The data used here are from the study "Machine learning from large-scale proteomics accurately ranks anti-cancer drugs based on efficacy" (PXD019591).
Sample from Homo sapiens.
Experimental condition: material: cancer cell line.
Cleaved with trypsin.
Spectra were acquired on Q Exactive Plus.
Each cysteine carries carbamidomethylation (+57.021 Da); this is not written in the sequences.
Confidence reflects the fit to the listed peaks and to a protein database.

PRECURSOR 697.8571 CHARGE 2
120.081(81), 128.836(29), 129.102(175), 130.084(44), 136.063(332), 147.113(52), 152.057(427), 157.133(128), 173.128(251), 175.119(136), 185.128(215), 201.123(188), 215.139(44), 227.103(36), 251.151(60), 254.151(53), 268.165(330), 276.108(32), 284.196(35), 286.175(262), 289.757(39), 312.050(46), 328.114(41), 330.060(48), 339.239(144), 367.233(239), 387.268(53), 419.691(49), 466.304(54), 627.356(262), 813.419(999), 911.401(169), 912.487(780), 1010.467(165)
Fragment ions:
175.119,y1 +R
387.268,y3 +VL
911.401,y8
1010.467,y9 +V
185.128,b2 +LA
286.175,b3 +T
627.356,y6-98
813.419,y8-98
912.487,y9-98
268.165,b3-18
367.233,b4-18
466.304,b5-18
157.133,a2
173.128,int(TV-28)
201.123,int(TV)
ID: LATVVGENGS[Phospho]VLR
Est. probability: 99%
Formula: C56H100N17O22P | Matched intensity: 71% | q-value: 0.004 | Source protein: Inner centromere protein (INCENP, Q9NQS7) | Position in protein: 110-122 | Taxon: Homo sapiens | Observed mass: 1393.700 Da